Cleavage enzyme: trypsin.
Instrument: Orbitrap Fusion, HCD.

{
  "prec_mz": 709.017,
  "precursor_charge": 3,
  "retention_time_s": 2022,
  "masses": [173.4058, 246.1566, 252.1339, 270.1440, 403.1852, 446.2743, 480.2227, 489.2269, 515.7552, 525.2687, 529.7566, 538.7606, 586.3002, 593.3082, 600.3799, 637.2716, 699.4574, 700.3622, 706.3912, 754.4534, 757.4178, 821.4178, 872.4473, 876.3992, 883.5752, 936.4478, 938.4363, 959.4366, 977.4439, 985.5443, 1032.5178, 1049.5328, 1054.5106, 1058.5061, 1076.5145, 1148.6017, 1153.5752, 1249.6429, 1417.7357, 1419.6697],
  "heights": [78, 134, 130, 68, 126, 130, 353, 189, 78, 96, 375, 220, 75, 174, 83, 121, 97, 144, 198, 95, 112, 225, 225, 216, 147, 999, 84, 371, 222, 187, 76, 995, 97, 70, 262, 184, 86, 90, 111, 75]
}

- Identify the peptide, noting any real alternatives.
  GHGAGAGEAPATVLN(deam)DIM(ox)TVAR (99%)

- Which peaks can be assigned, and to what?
  936.45: y(8) | 1049.53: y(9) | 529.76: b(13)-H2O++ | 959.44: b(12)-H2O | 480.22: b(12)-H2O++ | 1076.51: b(13) | 872.45: y(8)-CH4SO | 821.42: y(7) | 977.44: b(12) | 538.76: b(13)++ | 876.40: b(11) | 706.39: y(6) | 489.23: b(12)++ | 1148.60: y(10) | 593.31: y(5) | 700.36: y(13)-H2O++ | 246.16: y(2) | 446.27: y(4) | 252.13: internal-PAT-H2O | 403.19: b(10)++ | 637.27: b(8) | 757.42: y(7)-CH4SO | 1417.74: y(13) | 525.27: y(9)++ | 1249.64: y(11) | 1032.52: y(9)-NH3 | 586.30: b(14)-H2O++ | 1419.67: b(16) | 1058.51: b(13)-H2O | 270.14: internal-PAT

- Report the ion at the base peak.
  m/z 936.4478 is y(8): the last 8 residues (NDIMTVAR), charge 1+.